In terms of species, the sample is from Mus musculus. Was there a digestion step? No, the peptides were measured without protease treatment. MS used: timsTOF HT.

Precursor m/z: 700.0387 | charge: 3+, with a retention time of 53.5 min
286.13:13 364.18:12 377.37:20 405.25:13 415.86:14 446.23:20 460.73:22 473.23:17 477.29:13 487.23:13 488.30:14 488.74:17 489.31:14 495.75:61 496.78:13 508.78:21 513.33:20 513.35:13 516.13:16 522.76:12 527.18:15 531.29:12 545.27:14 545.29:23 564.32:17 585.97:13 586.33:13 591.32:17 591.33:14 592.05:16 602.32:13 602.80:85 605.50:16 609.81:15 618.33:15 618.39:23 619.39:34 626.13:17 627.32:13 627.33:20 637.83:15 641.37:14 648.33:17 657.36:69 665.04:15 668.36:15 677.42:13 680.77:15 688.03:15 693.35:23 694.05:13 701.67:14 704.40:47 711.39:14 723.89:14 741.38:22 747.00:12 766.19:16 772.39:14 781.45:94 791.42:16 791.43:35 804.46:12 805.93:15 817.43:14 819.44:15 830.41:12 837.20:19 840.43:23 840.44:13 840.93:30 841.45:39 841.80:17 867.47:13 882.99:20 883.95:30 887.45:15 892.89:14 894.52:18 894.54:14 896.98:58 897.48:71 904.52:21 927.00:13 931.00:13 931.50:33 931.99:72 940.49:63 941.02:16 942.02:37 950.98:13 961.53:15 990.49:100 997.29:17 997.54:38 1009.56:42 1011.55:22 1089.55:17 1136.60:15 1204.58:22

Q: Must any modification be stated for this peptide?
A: No, there is none to report.

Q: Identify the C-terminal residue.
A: Serine, written S.

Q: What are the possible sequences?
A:
* TDQKIADFAVDLYKAISLS	99%

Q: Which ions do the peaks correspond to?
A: 405.25 = int LYK; 473.23 = b4; 487.23 = b9-NH3^2; 495.75 = b9^2; 545.29 = b10^2; 586.33 = b5; 602.80 = b11^2; 618.39 = y6; 657.36 = b6; 694.05 = prec-H2O^3; 772.39 = b7; 781.45 = y7; 840.44 = b15^2; 894.54 = y8; 896.98 = b16^2; 897.48 = b16^2 M+1; 931.50 = b17-H2O^2; 931.99 = b17-NH3^2; 940.49 = b17^2; 990.49 = b9; 1009.56 = y9; 1089.55 = b10; 1204.58 = b11

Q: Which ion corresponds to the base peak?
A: That peak, m/z 990.49, is b9: the first 9 residues (TDQKIADFA), charge 1+.

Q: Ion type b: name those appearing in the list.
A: b4, b5, b6, b7, b9, b10, b11, b15, b16 and b17.

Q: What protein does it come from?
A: Serpin I2 (Serpini2, Q9JK88), residues 22 to 40.

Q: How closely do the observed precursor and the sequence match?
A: theoretical_mz=700.0404; error=-2.4 ppm.